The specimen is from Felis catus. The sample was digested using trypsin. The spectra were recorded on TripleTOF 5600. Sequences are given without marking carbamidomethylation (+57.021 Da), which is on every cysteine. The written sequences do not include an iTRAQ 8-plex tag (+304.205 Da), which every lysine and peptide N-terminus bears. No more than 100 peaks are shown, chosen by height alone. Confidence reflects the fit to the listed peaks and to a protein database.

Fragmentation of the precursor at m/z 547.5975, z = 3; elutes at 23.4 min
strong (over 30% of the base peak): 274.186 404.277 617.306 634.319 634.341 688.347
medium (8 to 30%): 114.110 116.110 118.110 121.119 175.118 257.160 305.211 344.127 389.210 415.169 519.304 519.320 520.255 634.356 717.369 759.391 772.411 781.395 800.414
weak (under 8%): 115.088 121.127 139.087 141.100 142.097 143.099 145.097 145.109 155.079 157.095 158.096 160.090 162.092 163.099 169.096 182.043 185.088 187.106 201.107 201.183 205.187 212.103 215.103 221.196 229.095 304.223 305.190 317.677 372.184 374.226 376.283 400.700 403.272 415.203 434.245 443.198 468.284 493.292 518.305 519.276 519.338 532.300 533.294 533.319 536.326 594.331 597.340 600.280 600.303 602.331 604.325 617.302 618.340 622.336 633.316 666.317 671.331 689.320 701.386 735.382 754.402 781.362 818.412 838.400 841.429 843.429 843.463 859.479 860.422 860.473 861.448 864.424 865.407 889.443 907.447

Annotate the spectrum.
{"175.118": "y1 +R", "274.186": "y2 +V", "389.210": "y3 +D", "520.255": "y4 +M", "617.306": "y5 +P", "688.347": "y6 +A", "759.391": "y7 +A", "860.422": "y8 +T", "404.277": "b1 +V", "519.304": "b2 +D", "634.341": "b3 +D", "781.362": "b4 +M[Oxidation]", "257.160": "y2-17", "372.184": "y3-17", "600.280": "y5-17", "671.331": "y6-17", "717.369": "b4-64", "818.412": "b5-64", "864.424": "b5-18", "376.283": "a1", "169.096": "internal AP", "187.106": "internal DV-28", "215.103": "internal DV", "344.127": "internal PMD", "305.211": "tag ion", "114.110": "tag reporter", "116.110": "tag reporter", "118.110": "tag reporter", "121.119": "tag reporter"}

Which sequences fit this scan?
VDDM[Oxidation]TAAPMDVR
Confidence: 99%

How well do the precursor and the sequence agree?
The calculated m/z comes out at 547.6024, for an error of -8.9 ppm.

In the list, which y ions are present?
y1, y2, y3, y4, y5, y6, y7 and y8.